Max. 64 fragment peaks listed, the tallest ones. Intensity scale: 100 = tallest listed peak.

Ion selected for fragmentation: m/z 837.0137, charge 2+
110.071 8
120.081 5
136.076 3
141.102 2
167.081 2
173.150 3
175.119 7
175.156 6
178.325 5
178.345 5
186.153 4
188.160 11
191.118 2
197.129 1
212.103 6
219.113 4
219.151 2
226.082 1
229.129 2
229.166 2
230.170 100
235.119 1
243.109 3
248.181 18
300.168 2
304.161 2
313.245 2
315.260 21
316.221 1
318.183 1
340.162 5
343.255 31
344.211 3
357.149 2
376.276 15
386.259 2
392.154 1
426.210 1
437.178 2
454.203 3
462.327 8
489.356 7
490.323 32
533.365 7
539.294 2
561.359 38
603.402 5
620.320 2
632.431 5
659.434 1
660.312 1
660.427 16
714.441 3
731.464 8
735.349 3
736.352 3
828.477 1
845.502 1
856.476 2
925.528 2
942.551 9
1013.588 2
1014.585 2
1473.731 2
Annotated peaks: 376.28 y1 +K(tmt) | 489.36 y2 +L | 603.40 y3 +N | 845.50 y5 +NQ | 1013.59 y7 +AP | 343.26 b1 +(tmt)-L | 490.32 b2 +F | 561.36 b3 +A | 660.43 b4 +V | 731.46 b5 +A | 942.55 b7 +PN | 714.44 y4-17 | 828.48 y5-17 | 925.53 b7-17 | 315.26 a1 | 462.33 a2 | 533.37 a3 | 632.43 a4 | 191.12 internal FA-28 | 212.10 internal PN | 219.11 internal FA | 243.11 internal NQ | 318.18 internal FAV | 340.16 internal PNQ | 357.15 internal NQN | 454.20 internal PNQN | 120.08 F immonium | 230.17 intact tag | 1014.59 y7 isotope
Top hit: (tmt)-LFAVAPNQNLK(tmt)
Match confidence: secure
PTMs: a TMT 6/10/11-plex tag on the N-terminus and a TMT 6/10/11-plex tag on K11 | Chemical formula: C72[13C]8H131N17[15N]2O19 | Intensity explained: 75% | Cleavages seen: 10 of 10 | From protein: Collagen alpha-2(VI) chain (COL6A2, P12110) | Species: Homo sapiens | Observed mass: 1672.013 Da | Order not shown by the fragments: none

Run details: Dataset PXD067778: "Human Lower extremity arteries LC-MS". The specimen is from Homo sapiens. Proteins were cut into peptides with trypsin. MS/MS on TripleTOF 5600, fragmentation by HCD.